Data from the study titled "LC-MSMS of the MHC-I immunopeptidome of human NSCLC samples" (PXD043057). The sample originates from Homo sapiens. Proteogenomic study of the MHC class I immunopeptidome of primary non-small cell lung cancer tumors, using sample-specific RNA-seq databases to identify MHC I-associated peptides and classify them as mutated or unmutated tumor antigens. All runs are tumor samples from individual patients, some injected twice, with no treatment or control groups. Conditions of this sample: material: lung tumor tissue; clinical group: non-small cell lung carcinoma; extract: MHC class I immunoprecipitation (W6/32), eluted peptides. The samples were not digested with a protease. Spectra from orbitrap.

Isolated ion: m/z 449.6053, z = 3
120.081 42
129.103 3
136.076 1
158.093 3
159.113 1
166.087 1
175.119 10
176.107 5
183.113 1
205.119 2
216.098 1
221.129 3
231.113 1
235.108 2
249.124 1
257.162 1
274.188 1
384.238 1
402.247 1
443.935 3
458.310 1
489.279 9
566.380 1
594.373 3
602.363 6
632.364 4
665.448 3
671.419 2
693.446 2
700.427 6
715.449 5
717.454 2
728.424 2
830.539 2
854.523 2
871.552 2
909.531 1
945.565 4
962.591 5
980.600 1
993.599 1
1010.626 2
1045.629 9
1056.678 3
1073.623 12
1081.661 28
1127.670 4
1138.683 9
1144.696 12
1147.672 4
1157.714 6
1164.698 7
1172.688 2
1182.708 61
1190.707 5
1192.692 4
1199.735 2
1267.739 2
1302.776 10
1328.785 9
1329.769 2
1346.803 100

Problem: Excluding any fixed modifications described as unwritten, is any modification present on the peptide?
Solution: No modifications to list.

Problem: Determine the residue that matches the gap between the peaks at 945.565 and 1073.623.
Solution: Delta = 128.058; match: glutamine (Q) (residue mass 128.059).

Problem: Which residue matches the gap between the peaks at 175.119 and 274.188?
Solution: That is a gap of 99.069, so it matches valine (V) (residue mass 99.068).

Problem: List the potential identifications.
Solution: FTARRLLSQVR - 0.99

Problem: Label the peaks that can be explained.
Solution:
  120.081 immonium F
  158.093 y(1)-NH3
  175.119 y(1)
  216.098 internal SQ
  221.129 a(2)
  231.113 b(2)-H2O
  249.124 b(2)
  257.162 y(2)-NH3
  274.188 y(2)
  384.238 y(3)-H2O
  402.247 y(3)
  443.935 p-NH3^3
  489.279 y(4)
  602.363 y(5)
  632.364 b(5)
  715.449 y(6)
  728.424 b(6)-NH3
  854.523 y(7)-NH3
  871.552 y(7)
  945.565 b(8)
  1010.626 y(8)-NH3
  1045.629 a(9)
  1073.623 b(9)
  1081.661 y(9)-NH3
  1144.696 a(10)
  1172.688 b(10)
  1182.708 y(10)-NH3
  1199.735 y(10)
  1346.803 p

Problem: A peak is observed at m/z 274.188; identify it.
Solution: Peak m/z 274.188 -> y(2): the last 2 residues (VR), charge 1+.